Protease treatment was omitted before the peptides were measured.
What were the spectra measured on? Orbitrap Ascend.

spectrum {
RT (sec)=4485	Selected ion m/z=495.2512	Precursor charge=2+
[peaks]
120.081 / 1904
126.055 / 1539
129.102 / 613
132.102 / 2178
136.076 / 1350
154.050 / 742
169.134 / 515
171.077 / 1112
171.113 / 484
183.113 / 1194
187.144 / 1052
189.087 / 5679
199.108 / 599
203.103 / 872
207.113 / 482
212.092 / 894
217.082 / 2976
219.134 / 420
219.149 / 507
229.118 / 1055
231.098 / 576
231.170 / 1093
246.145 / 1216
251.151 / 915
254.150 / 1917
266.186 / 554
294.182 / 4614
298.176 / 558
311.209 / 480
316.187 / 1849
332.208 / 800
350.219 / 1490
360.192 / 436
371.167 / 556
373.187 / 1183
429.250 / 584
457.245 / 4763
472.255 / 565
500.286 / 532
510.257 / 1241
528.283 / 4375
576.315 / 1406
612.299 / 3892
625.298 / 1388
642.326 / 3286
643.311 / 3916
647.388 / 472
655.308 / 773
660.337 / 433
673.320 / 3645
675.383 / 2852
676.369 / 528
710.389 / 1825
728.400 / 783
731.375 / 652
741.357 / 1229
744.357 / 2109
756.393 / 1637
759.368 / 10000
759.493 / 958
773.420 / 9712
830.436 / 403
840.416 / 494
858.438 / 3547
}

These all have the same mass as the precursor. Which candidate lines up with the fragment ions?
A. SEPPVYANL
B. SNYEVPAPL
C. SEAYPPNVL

Answer: A

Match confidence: near certain
Explained peaks:
132.102	y1
136.076	Y immonium
189.087	a2
217.082	b2
229.118	y2-NH3
246.145	y2
294.182	int(PPV)
360.192	int(PVY)
457.245	int(PPVY)
510.257	b5
528.283	int(PPVYA)
642.326	int(PPVYAN)
655.308	b6-H2O
673.320	b6
676.369	y6
744.357	b7
756.393	y7-NH3
773.420	y7